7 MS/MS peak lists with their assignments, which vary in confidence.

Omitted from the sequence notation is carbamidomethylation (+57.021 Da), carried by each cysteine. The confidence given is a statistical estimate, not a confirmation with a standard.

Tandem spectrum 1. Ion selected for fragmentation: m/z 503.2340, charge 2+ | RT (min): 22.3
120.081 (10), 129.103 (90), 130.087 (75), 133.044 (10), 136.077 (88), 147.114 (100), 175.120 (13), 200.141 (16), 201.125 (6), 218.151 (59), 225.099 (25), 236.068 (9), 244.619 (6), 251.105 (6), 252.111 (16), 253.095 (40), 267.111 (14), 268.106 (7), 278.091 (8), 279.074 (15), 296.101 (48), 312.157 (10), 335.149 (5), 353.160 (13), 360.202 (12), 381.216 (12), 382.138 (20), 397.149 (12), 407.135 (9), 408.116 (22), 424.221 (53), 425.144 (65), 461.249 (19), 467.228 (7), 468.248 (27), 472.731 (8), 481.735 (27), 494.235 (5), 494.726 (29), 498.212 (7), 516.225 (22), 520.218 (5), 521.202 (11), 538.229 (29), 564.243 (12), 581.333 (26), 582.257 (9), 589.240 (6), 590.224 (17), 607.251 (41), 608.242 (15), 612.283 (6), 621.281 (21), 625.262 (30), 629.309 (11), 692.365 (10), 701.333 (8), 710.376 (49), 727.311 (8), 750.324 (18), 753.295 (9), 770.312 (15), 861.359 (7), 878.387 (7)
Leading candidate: [Carbamyl]-DHEISYAK
P(correct): 90%
Chemical formula: C43H64N12O16
Calculated monoisotopic mass: 1004.4563 Da
Matched intensity: 67%
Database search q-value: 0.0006
Order taken from the database: none
Matched peaks:
y(1)-H2O 129.103
y(1)-NH3 130.087
immonium Y 136.077
y(1) 147.114
y(2)-H2O 200.141
y(2)-NH3 201.125
y(2) 218.151
internal-SY 251.105
internal-HE 267.111
a(2) 268.106
b(2)-H2O 278.091
b(2) 296.101
y(3) 381.216
a(3) 397.149
b(3)-H2O 407.135
y(7) 2+ 424.221
b(3) 425.144
internal-HEIS 467.228
y(4) 468.248
precursor-H2O 2+ 494.235
precursor-NH3 2+ 494.726
b(4)-H2O 520.218
b(4) 538.229
y(5) 581.333
b(5)-H2O 607.251
b(5) 625.262
y(6)-H2O 692.365
y(6) 710.376
b(6)-H2O 770.312

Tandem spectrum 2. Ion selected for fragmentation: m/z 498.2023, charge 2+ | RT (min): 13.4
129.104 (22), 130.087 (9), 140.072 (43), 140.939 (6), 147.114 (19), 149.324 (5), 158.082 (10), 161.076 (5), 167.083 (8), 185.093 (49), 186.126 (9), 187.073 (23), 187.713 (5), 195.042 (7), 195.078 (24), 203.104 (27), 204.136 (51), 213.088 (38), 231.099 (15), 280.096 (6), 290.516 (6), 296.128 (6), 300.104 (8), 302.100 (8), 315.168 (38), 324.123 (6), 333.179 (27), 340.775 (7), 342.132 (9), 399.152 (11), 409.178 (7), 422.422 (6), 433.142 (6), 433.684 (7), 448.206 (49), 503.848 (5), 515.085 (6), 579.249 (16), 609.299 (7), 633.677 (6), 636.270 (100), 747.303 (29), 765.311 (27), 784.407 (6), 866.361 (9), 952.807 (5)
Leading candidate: ETEGMDEGK
P(correct): 99%
Chemical formula: C38H62N10O19S
Calculated monoisotopic mass: 994.3913 Da
Matched intensity: 69%
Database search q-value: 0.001
Order taken from the database: none
Matched peaks:
y(1)-H2O 129.104
y(1)-NH3 130.087
y(1) 147.114
y(2)-H2O 186.126
internal-EG 187.073
a(2) 203.104
y(2) 204.136
b(2)-H2O 213.088
b(2) 231.099
internal-DEG 302.100
y(3)-H2O 315.168
y(3) 333.179
b(3)-H2O 342.132
b(4)-H2O 399.152
internal-EGMD 433.142
y(8) 2+ 433.684
y(4) 448.206
y(5) 579.249
y(6) 636.270
y(7)-H2O 747.303
y(7) 765.311
y(8) 866.361

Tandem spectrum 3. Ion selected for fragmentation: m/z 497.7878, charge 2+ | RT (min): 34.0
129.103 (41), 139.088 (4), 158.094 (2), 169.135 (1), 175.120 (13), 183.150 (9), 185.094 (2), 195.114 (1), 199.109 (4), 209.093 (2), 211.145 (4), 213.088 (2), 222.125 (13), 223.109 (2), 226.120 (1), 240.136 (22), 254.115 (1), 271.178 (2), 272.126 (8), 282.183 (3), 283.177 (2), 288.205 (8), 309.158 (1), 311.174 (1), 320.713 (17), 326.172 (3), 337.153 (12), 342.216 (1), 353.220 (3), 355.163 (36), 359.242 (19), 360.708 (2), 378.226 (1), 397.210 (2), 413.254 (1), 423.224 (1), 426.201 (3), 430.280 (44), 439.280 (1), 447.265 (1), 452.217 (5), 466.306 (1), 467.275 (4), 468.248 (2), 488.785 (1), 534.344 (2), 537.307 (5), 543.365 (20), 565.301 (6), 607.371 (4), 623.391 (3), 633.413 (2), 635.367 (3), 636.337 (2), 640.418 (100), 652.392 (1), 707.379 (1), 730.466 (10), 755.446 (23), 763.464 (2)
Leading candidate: [Glu->pyro-Glu]-EKDPLAALR
P(correct): 75%
Matched peaks:
y(1)-NH3 158.094
y(1) 175.120
internal-PL-CO 183.150
internal-DP-CO 185.094
internal-PL 211.145
internal-DP 213.088
b(2)-H2O 222.125
b(2)-NH3 223.109
b(2) 240.136
y(2)-NH3 271.178
internal-PLA 282.183
y(2) 288.205
y(6) 2+ 320.713
internal-DPL 326.172
b(3)-H2O 337.153
y(3)-NH3 342.216
internal-PLAA 353.220
b(3) 355.163
y(3) 359.242
y(7) 2+ 378.226
internal-DPLA 397.210
y(4)-NH3 413.254
y(4) 430.280
b(4) 452.217
internal-PLAAL 466.306
precursor-H2O 2+ 488.785
a(5) 537.307
y(5) 543.365
b(5) 565.301
y(6)-NH3 623.391
b(6) 636.337
y(6) 640.418
b(7) 707.379
y(7) 755.446

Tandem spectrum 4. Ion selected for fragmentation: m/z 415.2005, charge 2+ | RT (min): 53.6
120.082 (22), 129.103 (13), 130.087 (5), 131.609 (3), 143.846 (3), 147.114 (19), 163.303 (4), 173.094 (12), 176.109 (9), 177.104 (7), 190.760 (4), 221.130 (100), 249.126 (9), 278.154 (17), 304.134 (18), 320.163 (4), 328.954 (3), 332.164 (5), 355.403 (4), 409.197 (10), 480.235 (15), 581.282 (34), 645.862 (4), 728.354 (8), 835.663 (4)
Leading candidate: TFTAMMK
P(correct): 99%
Chemical formula: C36H60N8O10S2
Calculated monoisotopic mass: 828.3874 Da
Matched intensity: 87%
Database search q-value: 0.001
Order taken from the database: none
Matched peaks:
immonium F 120.082
y(1)-H2O 129.103
y(1)-NH3 130.087
y(1) 147.114
internal-TA 173.094
a(2) 221.130
b(2) 249.126
y(2) 278.154
internal-TAM 304.134
internal-FTA 320.163
b(3)-H2O 332.164
y(3) 409.197
y(4) 480.235
y(5) 581.282
y(6) 728.354

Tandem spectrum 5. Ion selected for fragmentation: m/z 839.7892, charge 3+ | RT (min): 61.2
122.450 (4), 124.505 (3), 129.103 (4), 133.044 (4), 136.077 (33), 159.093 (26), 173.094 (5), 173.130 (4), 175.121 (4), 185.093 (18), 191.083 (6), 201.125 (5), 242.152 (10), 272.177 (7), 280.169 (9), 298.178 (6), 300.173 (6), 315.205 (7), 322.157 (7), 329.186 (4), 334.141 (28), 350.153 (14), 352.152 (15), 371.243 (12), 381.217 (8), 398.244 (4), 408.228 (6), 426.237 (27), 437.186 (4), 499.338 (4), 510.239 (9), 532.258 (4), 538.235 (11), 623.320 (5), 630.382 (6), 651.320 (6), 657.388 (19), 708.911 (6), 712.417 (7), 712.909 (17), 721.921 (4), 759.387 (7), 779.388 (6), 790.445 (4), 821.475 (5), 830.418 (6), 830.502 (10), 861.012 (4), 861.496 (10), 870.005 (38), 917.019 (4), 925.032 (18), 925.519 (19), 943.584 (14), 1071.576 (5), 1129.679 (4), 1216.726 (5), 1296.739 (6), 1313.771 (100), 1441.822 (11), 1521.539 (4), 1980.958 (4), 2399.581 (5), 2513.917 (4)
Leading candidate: TSYWLQPSLQPSSVISIMKPVR
P(correct): 99%
Chemical formula: C115H185N29O32S
Calculated monoisotopic mass: 2516.3461 Da
Matched intensity: 84%
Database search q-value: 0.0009
Order taken from the database: T1-Y3, S8-L9, S13-V14, S16-I17, P20-V21
Matched peaks:
immonium Y 136.077
immonium W 159.093
internal-SL-CO 173.130
y(1) 175.121
internal-PS 185.093
internal-SL 201.125
internal-LQ 242.152
internal-WL-CO 272.177
internal-PSL-H2O 280.169
internal-PSL 298.178
internal-WL 300.173
internal-YW-CO 322.157
internal-SLQ 329.186
b(3)-H2O 334.141
internal-YW 350.153
b(3) 352.152
y(3) 371.243
internal-LQPS 426.237
internal-SYW 437.186
y(4) 499.338
a(4) 510.239
b(4) 538.235
a(5) 623.320
y(5) 630.382
b(5) 651.320
y(12) 2+ 657.388
y(13)-H2O 2+ 712.417
y(13)-NH3 2+ 712.909
b(6) 779.388
y(15) 2+ 821.475
y(7) 830.502
y(16)-H2O 2+ 861.012
y(16)-NH3 2+ 861.496
y(16) 2+ 870.005
y(17)-H2O 2+ 925.032
y(17)-NH3 2+ 925.519
y(8) 943.584
y(10) 1129.679
y(11) 1216.726
y(12)-NH3 1296.739
y(12) 1313.771
y(13) 1441.822

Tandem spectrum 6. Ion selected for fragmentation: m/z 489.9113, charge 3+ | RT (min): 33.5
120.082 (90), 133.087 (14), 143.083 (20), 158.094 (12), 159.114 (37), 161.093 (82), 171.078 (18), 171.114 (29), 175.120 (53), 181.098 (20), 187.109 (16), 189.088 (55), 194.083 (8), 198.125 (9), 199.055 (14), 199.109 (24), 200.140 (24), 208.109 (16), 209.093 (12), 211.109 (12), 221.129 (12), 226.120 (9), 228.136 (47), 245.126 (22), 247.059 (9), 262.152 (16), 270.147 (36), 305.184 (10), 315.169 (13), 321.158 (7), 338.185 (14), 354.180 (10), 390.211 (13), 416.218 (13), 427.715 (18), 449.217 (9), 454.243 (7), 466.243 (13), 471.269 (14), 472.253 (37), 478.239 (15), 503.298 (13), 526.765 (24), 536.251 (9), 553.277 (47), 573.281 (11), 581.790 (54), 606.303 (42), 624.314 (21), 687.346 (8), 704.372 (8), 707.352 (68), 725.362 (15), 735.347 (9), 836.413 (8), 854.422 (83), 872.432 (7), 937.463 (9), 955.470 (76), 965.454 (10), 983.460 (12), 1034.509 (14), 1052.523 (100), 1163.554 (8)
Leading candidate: unidentified

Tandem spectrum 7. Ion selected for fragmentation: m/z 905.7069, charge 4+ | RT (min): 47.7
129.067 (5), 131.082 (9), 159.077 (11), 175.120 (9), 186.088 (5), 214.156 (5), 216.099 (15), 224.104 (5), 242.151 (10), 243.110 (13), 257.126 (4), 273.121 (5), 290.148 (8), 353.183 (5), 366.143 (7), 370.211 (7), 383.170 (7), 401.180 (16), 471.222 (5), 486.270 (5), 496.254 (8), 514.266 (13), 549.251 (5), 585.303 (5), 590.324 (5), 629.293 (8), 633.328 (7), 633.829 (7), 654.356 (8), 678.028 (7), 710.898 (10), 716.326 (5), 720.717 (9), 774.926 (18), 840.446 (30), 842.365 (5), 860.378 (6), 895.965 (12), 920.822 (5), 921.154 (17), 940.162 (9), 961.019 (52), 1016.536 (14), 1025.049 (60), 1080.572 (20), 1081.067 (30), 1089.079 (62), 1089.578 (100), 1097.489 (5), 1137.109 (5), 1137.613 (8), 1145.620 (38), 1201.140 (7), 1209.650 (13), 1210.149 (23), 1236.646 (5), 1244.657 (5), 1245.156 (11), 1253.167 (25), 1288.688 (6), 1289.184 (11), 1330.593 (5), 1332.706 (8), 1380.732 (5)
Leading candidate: SAGGQLN[Deamidated]SSGPSASQLQQLQMQLQLERQHAQAAR
P(correct): 98%
Chemical formula: C148H247N51O53S
Calculated monoisotopic mass: 3618.7921 Da
Matched intensity: 90%
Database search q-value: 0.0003
Order taken from the database: S1-A2, S9-G10, P11-S12, L19-Q20, L25-A33
Matched peaks:
internal-AG 129.067
a(2) 131.082
b(2) 159.077
y(1) 175.120
internal-GQ 186.088
internal-QL-CO 214.156
b(3) 216.099
internal-QL 242.151
internal-GGQ 243.110
internal-QQ 257.126
b(4) 273.121
internal-QLQ 370.211
b(5)-H2O 383.170
b(5) 401.180
internal-PSASQ 471.222
a(6) 486.270
b(6)-H2O 496.254
b(6) 514.266
y(10) 2+ 590.324
b(7) 629.293
y(11) 2+ 654.356
y(12) 2+ 710.898
b(8) 716.326
y(13) 2+ 774.926
y(14) 2+ 840.446
b(10)-H2O 842.365
b(10) 860.378
y(15)-NH3 2+ 895.965
y(24) 3+ 920.822
y(24) 3+ isotope 921.154
y(16) 2+ 961.019
y(17)-NH3 2+ 1016.536
y(17) 2+ 1025.049
y(18)-NH3 2+ 1080.572
y(18)-NH3 2+ isotope 1081.067
y(18) 2+ 1089.079
y(18) 2+ isotope 1089.578
b(13)-H2O 1097.489
y(19)-NH3 2+ 1137.109
y(19)-NH3 2+ isotope 1137.613
y(19) 2+ 1145.620
y(20)-NH3 2+ 1201.140
y(20) 2+ 1209.650
y(20) 2+ isotope 1210.149
y(21)-NH3 2+ 1244.657
y(21)-NH3 2+ isotope 1245.156
y(21) 2+ 1253.167
y(22) 2+ 1288.688
y(22) 2+ isotope 1289.184
b(15) 1330.593
y(24) 2+ 1380.732

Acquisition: Digestion protease: trypsin. Spectra from Orbitrap Exploris 480, fragmentation method HCD.